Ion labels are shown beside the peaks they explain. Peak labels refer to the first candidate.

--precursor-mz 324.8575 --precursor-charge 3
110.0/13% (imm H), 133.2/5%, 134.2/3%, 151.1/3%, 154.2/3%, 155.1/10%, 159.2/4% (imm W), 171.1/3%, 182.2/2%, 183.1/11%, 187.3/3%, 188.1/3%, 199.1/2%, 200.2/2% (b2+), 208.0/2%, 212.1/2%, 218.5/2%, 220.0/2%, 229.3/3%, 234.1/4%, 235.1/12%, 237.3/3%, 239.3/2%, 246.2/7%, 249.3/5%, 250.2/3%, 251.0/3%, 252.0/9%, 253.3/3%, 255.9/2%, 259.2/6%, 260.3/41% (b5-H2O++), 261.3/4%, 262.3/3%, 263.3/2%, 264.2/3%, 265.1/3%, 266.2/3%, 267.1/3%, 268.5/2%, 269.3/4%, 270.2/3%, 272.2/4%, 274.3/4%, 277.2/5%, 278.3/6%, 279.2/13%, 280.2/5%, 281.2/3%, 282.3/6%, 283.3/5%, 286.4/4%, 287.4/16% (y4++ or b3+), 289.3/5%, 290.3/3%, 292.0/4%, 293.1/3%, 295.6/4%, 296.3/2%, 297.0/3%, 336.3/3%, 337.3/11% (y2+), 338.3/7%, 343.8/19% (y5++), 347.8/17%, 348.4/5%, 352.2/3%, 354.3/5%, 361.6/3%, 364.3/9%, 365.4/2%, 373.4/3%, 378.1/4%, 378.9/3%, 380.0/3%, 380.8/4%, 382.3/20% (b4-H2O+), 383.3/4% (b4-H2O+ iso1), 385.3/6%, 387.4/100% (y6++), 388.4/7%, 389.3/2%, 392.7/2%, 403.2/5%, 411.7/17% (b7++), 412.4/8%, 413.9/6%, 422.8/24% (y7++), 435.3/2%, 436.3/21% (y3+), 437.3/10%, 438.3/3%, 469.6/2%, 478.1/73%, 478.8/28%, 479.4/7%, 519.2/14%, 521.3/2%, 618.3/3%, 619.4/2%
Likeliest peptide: QASLHVWK(+4)
Probability correct: 99%
Mods: a SILAC label on K8 | Elemental formula: C45H65[2H]4N13O11 | Monoisotopic mass: 971.5491 Da | Error: +1.7 ppm | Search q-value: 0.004 | Species: Homo sapiens | Measured neutral mass: 971.551 Da | Residues the ladder does not order: L4-H5

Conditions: Sample: Homo sapiens. Recorded for this sample: strain: RPE-1; material: cell lysate; extract: GFP nanotrap immunoprecipitation; silac channels: GFP (light), GFP-SNX3 (medium), GFP-SNX12 (heavy). Protease: trypsin. Instrument: LTQ Orbitrap Velos (fragmentation by CID). Fragment tolerance: 0.5 m/z.